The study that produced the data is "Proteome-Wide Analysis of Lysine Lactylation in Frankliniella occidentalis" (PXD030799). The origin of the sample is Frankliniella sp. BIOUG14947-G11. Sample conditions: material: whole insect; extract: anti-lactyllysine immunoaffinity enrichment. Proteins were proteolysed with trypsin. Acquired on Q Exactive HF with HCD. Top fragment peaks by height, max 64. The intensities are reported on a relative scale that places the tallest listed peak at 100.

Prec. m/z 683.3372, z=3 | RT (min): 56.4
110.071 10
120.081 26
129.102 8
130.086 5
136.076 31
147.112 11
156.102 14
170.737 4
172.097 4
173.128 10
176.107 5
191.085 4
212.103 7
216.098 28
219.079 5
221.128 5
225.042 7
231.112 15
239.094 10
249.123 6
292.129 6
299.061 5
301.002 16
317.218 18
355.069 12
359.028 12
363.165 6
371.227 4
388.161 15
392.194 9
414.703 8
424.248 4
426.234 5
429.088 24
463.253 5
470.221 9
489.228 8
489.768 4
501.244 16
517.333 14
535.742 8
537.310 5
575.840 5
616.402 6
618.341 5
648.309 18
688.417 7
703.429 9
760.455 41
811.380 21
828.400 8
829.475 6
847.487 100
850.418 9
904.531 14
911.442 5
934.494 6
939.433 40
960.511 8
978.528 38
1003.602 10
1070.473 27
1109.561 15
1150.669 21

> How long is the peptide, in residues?
17 residues in total.

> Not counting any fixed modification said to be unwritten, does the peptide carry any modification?
Yes. To be listed: lactylation on K14.

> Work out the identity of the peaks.
147.112 [y1], 317.218 [y3], 517.333 [y4], 616.402 [y5], 703.429 [y6], 760.455 [y7], 847.487 [y8], 424.248 [y8(2+)], 978.528 [y9], 489.768 [y9(2+)], 1109.561 [y10], 388.161 [b3], 501.244 [b4], 648.309 [b5], 811.380 [b6], 939.433 [b7], 470.221 [b7(2+)], 1070.473 [b8], 535.742 [b8(2+)], 129.102 [y1-H2O], 130.086 [y1-NH3], 829.475 [y8-H2O], 960.511 [y9-H2O], 911.442 [a7], 191.085 [MS-CO internal], 219.079 [MS internal], 292.129 [YQ internal], 371.227 [K[Lactyl]GL internal], 110.071 [Imm-H], 120.081 [Imm-F], 136.076 [Imm-Y]

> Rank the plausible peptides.
SYHIFYQMMSGSVK[Lactyl]GLK (confidence 90%)

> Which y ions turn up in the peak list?
y1, y3, y4, y5, y6, y7, y8, y9 and y10.

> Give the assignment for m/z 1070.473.
m/z 1070.473 represents b8, namely the first 8 residues (SYHIFYQM), charge 1+.

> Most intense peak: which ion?
The peak at m/z 847.487 comes from y8, that is, the last 8 residues (SGSVKGLK), charge 1+.

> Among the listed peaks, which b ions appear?
b3, b4, b5, b6, b7 and b8.